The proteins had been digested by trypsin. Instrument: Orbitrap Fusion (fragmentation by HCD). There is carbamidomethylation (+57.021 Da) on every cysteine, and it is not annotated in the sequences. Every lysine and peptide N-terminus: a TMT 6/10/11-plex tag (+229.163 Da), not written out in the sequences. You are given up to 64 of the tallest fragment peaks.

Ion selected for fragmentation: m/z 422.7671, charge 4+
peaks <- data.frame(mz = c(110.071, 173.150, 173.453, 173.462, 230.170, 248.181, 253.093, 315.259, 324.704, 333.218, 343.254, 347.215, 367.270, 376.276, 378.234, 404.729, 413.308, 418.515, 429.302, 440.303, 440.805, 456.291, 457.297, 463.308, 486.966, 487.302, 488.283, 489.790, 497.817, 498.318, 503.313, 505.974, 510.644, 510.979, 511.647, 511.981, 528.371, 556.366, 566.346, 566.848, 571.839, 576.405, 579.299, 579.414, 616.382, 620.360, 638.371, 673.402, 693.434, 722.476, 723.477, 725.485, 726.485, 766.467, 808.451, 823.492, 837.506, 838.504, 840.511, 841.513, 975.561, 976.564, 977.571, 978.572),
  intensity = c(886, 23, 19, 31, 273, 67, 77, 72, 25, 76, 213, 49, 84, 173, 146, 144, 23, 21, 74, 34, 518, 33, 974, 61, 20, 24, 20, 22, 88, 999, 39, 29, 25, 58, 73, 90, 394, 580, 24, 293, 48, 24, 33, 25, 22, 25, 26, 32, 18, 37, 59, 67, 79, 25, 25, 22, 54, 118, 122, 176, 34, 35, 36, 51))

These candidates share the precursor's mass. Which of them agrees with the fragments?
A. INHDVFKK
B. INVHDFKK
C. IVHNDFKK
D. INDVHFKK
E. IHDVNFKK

Best fit: B
Number of matched b and y ions: 9 for A, 14 for B, 10 for C, 9 for D and 8 for E.

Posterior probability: 99%
Annotation: y1+ = 376.276, y2++ = 367.270, y3++ = 440.805, y4++ = 498.318, y5++ = 566.848, y5+++ = 378.234, y6++ = 616.382, y7++ = 673.402, b1+ = 343.254, b2+ = 457.297, b3+ = 556.366, b4++ = 347.215, b5+ = 808.451, b5++ = 404.729, a1+ = 315.259, a2+ = 429.302, a3+ = 528.371, precursor-NH3++++ = 418.515, internal HD = 253.093, internal DFK = 620.360, imm. H = 110.071, cleaved tag = 230.170